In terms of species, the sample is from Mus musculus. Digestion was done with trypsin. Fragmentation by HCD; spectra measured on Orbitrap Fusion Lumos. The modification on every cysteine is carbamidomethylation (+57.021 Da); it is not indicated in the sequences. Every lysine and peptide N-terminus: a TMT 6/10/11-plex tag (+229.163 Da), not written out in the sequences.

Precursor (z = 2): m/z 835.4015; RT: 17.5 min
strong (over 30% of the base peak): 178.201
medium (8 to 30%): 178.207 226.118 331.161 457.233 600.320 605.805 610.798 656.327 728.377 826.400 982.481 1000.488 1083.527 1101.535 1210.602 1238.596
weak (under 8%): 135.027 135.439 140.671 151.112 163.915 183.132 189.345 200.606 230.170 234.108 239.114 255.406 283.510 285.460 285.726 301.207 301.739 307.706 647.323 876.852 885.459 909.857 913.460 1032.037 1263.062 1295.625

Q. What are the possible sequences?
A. ASPDQNASTHTPQS, 99%

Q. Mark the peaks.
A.
1101.535 b(9)
331.161 y(3)
1000.488 b(8)
600.320 b(4)
1083.527 b(9)-H2O
610.798 b(10)-H2O²⁺
826.400 p-H2O²⁺
982.481 b(8)-H2O
728.377 b(5)
1238.596 b(10)
1210.602 a(10)
301.207 b(1)
913.460 b(7)
885.459 a(7)
230.170 cleaved tag
234.108 y(2)

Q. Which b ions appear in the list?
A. b1, b4, b5, b7, b8, b9 and b10.